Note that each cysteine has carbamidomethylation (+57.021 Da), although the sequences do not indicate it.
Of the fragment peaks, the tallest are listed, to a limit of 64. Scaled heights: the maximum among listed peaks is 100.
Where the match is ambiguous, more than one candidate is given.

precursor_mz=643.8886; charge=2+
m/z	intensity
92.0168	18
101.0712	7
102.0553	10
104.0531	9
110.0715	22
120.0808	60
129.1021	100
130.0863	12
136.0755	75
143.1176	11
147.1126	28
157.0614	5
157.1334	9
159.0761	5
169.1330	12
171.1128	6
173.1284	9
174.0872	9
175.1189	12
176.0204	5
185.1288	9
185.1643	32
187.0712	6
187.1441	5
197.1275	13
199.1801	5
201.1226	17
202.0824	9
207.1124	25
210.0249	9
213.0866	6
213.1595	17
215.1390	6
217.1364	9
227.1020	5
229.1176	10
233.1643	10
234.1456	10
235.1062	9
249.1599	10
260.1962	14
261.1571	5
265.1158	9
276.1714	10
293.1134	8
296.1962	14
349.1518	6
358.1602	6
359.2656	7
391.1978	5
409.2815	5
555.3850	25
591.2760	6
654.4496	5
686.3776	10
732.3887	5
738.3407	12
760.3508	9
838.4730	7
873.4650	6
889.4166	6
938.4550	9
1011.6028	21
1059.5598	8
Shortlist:
1) FKDEIVPVVIK 0.99
Modified residues: none
Calculated mass: 1285.7646 Da
Mass error: -1.5 ppm
Explained intensity: 38%
Bonds covered: 7 of 10
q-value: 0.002
Observed mass: 1285.763 Da
Peak annotations: y1 +K 147.1126 | y2 +I 260.1962 | y3 +V 359.2656 | y5 +PV 555.3850 | y6 +V 654.4496 | y9 +DEI 1011.6028 | b2 +FK 276.1714 | b3 +D 391.1978 | b6 +EIV 732.3887 | y1-18 129.1021 | y1-17 130.0863 | internal VPV 296.1962 | internal DEI 358.1602 | internal IVPV 409.2815 | imm E 102.0553 | imm F 120.0808

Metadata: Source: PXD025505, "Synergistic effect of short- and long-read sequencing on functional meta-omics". Experimental condition: organism: human gut metagenome; material: feces; clinical group: healthy; extract: protein fraction from sequential DNA/RNA/protein extraction, in-gel tryptic digest. For digestion, trypsin was used. The instrument was Q Exactive HF.